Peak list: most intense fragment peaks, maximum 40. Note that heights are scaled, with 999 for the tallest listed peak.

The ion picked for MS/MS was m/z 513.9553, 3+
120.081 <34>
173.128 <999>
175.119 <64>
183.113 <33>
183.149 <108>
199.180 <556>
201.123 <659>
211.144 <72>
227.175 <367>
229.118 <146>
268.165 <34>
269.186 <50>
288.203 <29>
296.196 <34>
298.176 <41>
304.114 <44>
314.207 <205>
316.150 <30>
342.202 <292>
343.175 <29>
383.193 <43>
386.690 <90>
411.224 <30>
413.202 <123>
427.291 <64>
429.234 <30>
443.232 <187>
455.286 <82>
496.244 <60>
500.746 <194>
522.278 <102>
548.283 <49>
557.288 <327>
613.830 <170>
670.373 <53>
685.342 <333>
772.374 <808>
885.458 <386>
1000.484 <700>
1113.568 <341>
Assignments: 175.12 -> y(1); 288.20 -> y(2); 522.28 -> y(4); 685.34 -> y(5); 343.18 -> y(5)++; 772.37 -> y(6); 386.69 -> y(6)++; 885.46 -> y(7); 443.23 -> y(7)++; 1000.48 -> y(8); 500.75 -> y(8)++; 1113.57 -> y(9); 557.29 -> y(9)++; 613.83 -> y(10)++; 670.37 -> y(11)++; 201.12 -> b(2); 314.21 -> b(3); 427.29 -> b(4); 548.28 -> y(9)-H2O++; 183.11 -> b(2)-H2O; 296.20 -> b(3)-H2O; 173.13 -> a(2); 199.18 -> internal-LI-CO; 227.18 -> internal-LI; 229.12 -> internal-LD; 316.15 -> internal-DLS; 342.20 -> internal-LLD; 429.23 -> internal-LDLS; 455.29 -> internal-ILLD
Top hit: SLILLDLSYN(-17.03)HLR
Reliability: 0.70
Measured neutral mass: 1538.844 Da

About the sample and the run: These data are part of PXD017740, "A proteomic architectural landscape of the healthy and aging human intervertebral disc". Species sampled: Homo sapiens. Spatial proteomics of human lumbar intervertebral discs from a young and an aged cadaver, sampling 11 locations (outer and inner annulus fibrosus, nucleus pulposus and transition zone) across three disc levels to build a reference proteome and describe age-related changes. Sample details: material: intervertebral disc; extract: 4M guanidine hydrochloride extract, tryptic peptides; fraction: high pH reversed-phase fraction 2. Proteins were subjected to digestion with trypsin. Spectra were recorded on Orbitrap Fusion Lumos using HCD fragmentation.